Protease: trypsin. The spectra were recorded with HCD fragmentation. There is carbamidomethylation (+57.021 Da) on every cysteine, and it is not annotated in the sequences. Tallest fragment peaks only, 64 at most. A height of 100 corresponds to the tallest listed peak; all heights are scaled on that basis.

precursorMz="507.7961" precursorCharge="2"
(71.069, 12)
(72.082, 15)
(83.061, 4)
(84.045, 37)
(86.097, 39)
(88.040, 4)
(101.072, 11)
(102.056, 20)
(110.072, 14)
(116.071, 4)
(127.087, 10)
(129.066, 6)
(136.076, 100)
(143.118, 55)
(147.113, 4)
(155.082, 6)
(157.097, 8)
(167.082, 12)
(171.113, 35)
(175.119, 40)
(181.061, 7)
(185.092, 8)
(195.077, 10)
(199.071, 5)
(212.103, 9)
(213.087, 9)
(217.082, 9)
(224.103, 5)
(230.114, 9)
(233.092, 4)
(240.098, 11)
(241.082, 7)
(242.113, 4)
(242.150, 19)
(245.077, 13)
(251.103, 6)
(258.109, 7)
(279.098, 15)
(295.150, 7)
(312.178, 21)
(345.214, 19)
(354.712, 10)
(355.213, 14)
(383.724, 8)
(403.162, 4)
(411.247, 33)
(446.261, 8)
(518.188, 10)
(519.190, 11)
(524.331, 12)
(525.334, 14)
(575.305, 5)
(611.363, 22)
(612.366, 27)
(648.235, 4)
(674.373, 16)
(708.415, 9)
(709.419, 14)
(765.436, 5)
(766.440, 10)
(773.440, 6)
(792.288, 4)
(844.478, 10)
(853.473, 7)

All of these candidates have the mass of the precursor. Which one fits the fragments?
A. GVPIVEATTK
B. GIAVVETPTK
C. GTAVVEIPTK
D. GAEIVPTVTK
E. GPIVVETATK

B; GIAVVETPTK.

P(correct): 0.99
Peak labels:
72.082 → immonium V
84.045 → immonium E-18
86.097 → immonium L/I
102.056 → immonium E
143.118 → a2
147.113 → y1
171.113 → b2
242.150 → b3
345.214 → y3
446.261 → y4
575.305 → y5
674.373 → y6
773.440 → y7
844.478 → y8